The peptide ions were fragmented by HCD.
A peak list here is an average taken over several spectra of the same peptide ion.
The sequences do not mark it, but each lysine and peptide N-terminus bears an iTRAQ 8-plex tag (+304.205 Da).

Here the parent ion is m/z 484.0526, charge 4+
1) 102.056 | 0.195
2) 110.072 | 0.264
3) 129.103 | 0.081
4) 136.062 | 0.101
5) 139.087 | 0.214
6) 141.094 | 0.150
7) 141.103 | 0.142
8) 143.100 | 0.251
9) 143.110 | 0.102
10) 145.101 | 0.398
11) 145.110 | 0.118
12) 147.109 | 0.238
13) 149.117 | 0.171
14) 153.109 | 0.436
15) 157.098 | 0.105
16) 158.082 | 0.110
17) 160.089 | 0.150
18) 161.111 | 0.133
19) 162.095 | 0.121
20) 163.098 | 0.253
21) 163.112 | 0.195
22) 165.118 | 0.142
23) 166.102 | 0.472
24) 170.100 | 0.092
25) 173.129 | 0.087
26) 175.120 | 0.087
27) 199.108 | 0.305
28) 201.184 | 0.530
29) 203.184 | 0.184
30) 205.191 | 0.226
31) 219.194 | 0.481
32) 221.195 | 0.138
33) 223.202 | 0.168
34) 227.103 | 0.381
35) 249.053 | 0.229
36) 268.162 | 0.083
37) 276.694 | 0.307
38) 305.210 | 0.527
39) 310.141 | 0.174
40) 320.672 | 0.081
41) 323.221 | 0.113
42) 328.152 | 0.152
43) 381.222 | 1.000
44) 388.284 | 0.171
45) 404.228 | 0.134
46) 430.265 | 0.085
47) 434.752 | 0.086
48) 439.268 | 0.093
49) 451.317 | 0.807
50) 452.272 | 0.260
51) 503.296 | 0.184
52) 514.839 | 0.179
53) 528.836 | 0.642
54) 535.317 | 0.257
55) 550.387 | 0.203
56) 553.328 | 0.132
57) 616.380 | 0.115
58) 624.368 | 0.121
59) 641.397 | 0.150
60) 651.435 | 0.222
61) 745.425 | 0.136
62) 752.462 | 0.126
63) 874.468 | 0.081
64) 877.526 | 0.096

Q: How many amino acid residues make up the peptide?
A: 9 amino acid residues.

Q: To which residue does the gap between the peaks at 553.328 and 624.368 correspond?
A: Delta = 71.040; match: alanine (A) (residue mass 71.037).

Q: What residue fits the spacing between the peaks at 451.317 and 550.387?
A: Gap of 99.070 observed, consistent with residue mass 99.068 for valine (V).

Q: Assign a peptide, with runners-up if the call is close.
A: FTAKPETVK
Probability: 99%

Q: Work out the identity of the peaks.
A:
* 102.056 = imm(E)
* 305.210 = cleaved tag
* 310.141 = internal PET-H2O
* 328.152 = internal PET
* 430.265 = y5-H2O++
* 439.268 = y5++
* 451.317 = y1
* 528.836 = b4++
* 535.317 = b2-H2O
* 550.387 = y2
* 553.328 = b2
* 624.368 = b3
* 651.435 = y3
* 877.526 = y5